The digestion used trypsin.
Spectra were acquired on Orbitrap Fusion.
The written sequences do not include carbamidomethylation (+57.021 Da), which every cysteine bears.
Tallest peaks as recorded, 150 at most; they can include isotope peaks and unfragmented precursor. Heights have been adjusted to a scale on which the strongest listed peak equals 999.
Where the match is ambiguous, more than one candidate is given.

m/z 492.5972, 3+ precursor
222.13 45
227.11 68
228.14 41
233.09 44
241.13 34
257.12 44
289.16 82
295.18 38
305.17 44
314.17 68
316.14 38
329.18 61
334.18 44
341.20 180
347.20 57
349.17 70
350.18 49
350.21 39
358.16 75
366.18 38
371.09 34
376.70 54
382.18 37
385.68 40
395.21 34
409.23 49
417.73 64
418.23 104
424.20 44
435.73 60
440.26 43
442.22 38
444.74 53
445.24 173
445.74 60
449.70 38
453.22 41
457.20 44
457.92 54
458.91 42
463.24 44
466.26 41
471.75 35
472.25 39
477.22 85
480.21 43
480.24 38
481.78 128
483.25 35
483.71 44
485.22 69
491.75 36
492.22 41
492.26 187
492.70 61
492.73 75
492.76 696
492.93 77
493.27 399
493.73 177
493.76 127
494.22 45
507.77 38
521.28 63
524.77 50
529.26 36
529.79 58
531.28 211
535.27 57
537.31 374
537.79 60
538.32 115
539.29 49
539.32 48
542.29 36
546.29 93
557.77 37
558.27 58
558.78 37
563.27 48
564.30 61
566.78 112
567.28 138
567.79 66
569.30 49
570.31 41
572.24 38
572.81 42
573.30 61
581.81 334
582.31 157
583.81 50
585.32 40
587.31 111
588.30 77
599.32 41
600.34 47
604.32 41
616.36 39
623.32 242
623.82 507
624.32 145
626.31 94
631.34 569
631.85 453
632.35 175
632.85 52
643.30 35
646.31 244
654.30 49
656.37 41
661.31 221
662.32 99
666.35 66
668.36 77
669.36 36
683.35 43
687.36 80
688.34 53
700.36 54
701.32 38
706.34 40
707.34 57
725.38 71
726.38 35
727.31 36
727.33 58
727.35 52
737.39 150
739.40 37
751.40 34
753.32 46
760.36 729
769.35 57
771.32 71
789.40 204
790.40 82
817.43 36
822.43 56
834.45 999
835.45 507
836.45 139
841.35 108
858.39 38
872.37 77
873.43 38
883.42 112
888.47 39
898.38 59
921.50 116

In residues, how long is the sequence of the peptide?
Residue count: 14.

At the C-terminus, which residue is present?
The residue is lysine (K).

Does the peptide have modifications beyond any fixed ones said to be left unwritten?
No modification to report.

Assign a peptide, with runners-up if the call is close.
DVVAEKPAEPVHGK
How sure: firm

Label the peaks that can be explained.
314.17  b3
329.18  internal AEK
341.20  y3
417.73  y8++
440.26  y4
481.78  y9++
537.31  y5
537.79  y10-NH3++
538.32  y5 isotope
539.32  y5 2nd isotope
546.29  y10++
572.81  y11-H2O++
573.30  y11-NH3++
581.81  y11++
582.31  y11++ isotope
631.34  y12++
631.85  y12++ isotope
632.35  y12++ 2nd isotope
632.85  y12++ 3rd isotope
666.35  y6
737.39  y7
739.40  b7
817.43  y8-NH3
834.45  y8
835.45  y8 isotope
836.45  y8 2nd isotope

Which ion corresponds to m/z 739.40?
The peak at m/z 739.40 belongs to b7, i.e. the first 7 residues (DVVAEKP), charge 1+.

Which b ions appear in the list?
b3 and b7.

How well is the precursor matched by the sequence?
The calculated value is m/z 492.5999, and the resulting error is -5.6 ppm.